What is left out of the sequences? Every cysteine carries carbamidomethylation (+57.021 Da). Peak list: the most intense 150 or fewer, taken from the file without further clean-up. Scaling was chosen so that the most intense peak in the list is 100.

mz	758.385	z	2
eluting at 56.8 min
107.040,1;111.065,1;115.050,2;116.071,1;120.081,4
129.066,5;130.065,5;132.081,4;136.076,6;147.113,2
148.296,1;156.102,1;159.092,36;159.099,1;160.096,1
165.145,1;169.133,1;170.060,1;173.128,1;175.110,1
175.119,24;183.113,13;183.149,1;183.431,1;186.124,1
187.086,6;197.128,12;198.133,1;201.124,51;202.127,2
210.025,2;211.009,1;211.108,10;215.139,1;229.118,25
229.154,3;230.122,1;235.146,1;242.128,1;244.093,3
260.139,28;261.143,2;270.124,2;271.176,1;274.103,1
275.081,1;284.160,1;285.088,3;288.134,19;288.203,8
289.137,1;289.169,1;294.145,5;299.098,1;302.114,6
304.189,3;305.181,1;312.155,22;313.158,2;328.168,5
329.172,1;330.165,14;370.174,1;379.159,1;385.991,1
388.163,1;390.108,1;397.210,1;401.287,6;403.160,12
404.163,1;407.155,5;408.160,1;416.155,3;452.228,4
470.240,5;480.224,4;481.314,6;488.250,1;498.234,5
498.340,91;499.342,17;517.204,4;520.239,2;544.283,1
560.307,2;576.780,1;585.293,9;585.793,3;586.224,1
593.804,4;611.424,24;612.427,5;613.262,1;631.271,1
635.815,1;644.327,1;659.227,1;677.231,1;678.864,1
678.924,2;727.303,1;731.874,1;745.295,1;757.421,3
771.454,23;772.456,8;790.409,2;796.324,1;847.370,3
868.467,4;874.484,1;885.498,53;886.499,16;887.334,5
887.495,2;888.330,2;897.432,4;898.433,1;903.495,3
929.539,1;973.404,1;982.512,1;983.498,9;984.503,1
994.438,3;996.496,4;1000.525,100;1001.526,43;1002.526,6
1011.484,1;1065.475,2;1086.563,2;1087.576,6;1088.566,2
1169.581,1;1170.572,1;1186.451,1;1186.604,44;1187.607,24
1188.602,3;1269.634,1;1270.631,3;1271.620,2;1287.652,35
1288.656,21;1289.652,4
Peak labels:
- 175.119: y1 +R
- 288.203: y2 +L
- 401.287: y3 +L
- 498.340: y4 +P
- 611.424: y5 +L
- 771.454: y6 +C
- 885.498: y7 +N
- 1000.525: y8 +D
- 1186.604: y9 +W
- 593.804: y9++
- 1287.652: y10 +T
- 644.327: y10++
- 229.118: b2 +EV
- 330.165: b3 +T
- 631.271: b5 +WD
- 271.176: y2-NH3
- 481.314: y4-NH3
- 868.467: y7-NH3
- 982.512: y8-H2O
- 983.498: y8-NH3
- 1169.581: y9-NH3
- 585.293: y9-NH3++
- 1269.634: y10-H2O
- 1270.631: y10-NH3
- 635.815: y10-NH3++
- 211.108: b2-H2O
- 312.155: b3-H2O
- 498.234: b4-H2O
- 613.262: b5-H2O
- 727.303: b6-H2O
- 887.334: b7-H2O
- 201.124: a2
- 260.139: internal TW-CO
- 270.124: internal TW-H2O
- 275.081: internal NC
- 288.134: internal TW
- 302.114: internal WD
- 388.163: internal NCL
- 390.108: internal DNC
- 403.160: internal TWD
- 416.155: internal WDN
- 517.204: internal TWDN
- 159.092: imm W
- 160.096: imm W isotope
- 202.127: a2 isotope
- 230.122: b2 isotope
- 261.143: internal TW-CO isotope
- 289.137: internal TW isotope
- 313.158: b3-H2O isotope
- 404.163: internal TWD isotope
- 499.342: y4 isotope
- 585.793: y9-NH3++ isotope
- 612.427: y5 isotope
- 772.456: y6 isotope
- 886.499: y7 isotope
- 887.495: y7 2nd isotope
- 888.330: b7-H2O isotope
- 984.503: y8-NH3 isotope
- 1001.526: y8 isotope
- 1002.526: y8 2nd isotope
- 1187.607: y9 isotope
- 1188.602: y9 2nd isotope
- 1288.656: y10 isotope
- 1289.652: y10 2nd isotope
Top candidate: EVTWDNCLPLLR
Est. probability: 99%
Formula: C67H106N18O20S; Matched intensity: 82%; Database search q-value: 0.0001; From protein: Slr1505 protein (slr1505, P73943); Neutral mass: 1514.755 Da; Order not shown by the fragments: E1-V2

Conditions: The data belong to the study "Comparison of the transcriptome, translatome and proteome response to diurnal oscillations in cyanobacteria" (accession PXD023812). The analysed material came from Synechocystis sp. PCC 6803 substr. GT-I. Conditions of this sample: strain: PCC 6803 substrain GT-I; material: cells; medium: BG-11; setting: turbidostat photobioreactor, artificial day-night light regime, 7% CO2. The proteins underwent trypsin digestion. Mass spectrometer: Q Exactive HF. Fragmentation method: HCD.